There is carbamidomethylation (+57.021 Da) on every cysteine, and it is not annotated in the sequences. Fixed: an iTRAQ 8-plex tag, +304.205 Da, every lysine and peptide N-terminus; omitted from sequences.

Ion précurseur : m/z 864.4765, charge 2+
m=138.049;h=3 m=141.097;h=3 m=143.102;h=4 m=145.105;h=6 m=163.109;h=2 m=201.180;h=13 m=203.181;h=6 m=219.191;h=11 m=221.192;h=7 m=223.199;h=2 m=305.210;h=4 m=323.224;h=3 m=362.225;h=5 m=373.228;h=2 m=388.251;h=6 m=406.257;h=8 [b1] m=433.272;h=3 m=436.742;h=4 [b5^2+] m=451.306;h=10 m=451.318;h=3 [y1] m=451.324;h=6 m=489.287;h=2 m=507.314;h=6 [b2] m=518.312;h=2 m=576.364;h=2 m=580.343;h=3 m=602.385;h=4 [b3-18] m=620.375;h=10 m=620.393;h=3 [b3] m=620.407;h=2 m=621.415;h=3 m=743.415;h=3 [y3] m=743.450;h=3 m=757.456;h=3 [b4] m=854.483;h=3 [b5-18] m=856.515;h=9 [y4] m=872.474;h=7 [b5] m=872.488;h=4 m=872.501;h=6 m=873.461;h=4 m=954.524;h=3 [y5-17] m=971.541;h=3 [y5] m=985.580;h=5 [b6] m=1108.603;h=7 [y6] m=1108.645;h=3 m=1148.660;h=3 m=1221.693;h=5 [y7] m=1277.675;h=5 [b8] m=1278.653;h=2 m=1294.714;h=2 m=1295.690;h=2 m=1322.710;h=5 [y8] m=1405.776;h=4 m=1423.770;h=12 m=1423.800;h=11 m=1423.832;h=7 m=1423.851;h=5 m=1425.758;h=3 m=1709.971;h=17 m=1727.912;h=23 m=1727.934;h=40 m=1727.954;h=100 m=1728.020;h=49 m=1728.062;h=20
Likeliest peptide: TTLHDLYEK [99%]
Elemental formula: C64[13C]14H126N18[15N]2O23; Theoretical neutral mass: 1726.9715 Da; Mass error: -19.1 ppm; Intensity explained: 16%; Bond coverage: 7 of 8; Organism: Arachis hypogaea; Neutral mass: 1726.938 Da

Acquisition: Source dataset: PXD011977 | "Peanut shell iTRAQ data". The biological material was derived from Arachis hypogaea. Experimental condition: run type: fraction series; material: shell; extract: high-pH reversed-phase peptide fraction; itraq channels: mixed treatment conditions. The peptides come from proteins digested with trypsin. Instrument of acquisition: TripleTOF 5600.